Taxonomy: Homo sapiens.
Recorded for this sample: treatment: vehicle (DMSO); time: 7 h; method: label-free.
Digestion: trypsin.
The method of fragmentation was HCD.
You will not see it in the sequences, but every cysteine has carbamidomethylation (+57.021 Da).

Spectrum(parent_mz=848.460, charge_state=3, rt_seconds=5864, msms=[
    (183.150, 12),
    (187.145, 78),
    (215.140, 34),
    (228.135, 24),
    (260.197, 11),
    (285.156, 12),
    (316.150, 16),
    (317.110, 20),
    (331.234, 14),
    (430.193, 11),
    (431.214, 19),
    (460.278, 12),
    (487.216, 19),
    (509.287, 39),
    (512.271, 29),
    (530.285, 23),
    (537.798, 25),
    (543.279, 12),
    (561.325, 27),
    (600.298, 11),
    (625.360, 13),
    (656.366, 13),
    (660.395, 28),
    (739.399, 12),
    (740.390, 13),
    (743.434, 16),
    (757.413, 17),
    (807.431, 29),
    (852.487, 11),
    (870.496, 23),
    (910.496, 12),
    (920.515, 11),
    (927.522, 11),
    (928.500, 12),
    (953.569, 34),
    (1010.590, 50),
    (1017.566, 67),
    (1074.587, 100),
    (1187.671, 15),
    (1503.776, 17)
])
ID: TITDVINIGIGGSDLGPLM[+15.9949]VTEALK (prob. 99%)
Formula: C111H191N27O38S
Calculated monoisotopic mass: 2542.3564 Da
Intensity explained: 90%
Bond coverage: 17 of 24
Observed mass: 2542.358 Da
Matched peaks: 1074.59 is y_10; 187.15 is a_2; 1017.57 is y_9; 1010.59 is y_10-CH4SO; 509.29 is y_9²⁺; 215.14 is b_2; 953.57 is y_9-CH4SO; 807.43 is y_7; 512.27 is b_5-H2O; 660.40 is y_6; 561.33 is y_5; 537.80 is y_10²⁺; 228.14 is internal-IN; 530.29 is b_5; 870.50 is b_8; 317.11 is internal-GGSD; 431.21 is b_4; 1503.78 is y_15; 757.41 is b_7; 743.43 is y_7-CH4SO; 316.15 is internal-TDV; 1187.67 is y_11; 331.23 is y_3; 740.39 is b_7-NH3; 625.36 is b_6-H2O; 285.16 is internal-NIG; 460.28 is y_4; 739.40 is b_7-H2O; 910.50 is b_9-NH3; 927.52 is b_9; 920.52 is y_8; 852.49 is b_8-H2O; 260.20 is y_2